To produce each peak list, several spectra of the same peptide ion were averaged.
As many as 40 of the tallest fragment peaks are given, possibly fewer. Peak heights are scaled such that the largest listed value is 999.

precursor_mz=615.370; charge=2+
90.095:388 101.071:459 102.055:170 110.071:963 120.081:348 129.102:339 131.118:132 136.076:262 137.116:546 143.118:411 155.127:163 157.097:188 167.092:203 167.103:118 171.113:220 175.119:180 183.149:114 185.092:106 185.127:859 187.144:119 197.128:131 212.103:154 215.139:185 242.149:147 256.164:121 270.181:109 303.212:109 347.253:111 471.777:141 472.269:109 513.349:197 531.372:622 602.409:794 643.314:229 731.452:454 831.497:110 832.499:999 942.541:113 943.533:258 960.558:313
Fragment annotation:
m/z 185.127: y1 +R[Label:13C(6)15N(4)]
m/z 531.372: y4 +PLK[Label:13C(6)15N(2)]
m/z 602.409: y5 +A
m/z 731.452: y6 +E
m/z 832.499: y7 +T
m/z 960.558: y8 +Q
m/z 157.097: b2 +VG
m/z 270.181: b3 +L
m/z 942.541: y8-18
m/z 943.533: y8-17
m/z 471.777: y8-18^2+
m/z 472.269: y8-17^2+
m/z 129.102: a2
m/z 143.118: internal GL-28
m/z 171.113: internal GL
m/z 242.149: internal LQ
m/z 347.253: internal PLK[Label:13C(6)15N(2)]
m/z 101.071: imm Q
m/z 102.055: imm E
Candidates, best first:
1. VGLQTEAPLK[Label:13C(6)15N(2)]R[Label:13C(6)15N(4)] (confidence 99%)
Molecular formula: C41[13C]12H94N10[15N]6O16; Monoisotopic mass: 1228.7258 Da; Organism: Escherichia coli

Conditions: Organism(s): Escherichia coli. Ions fragmented via HCD.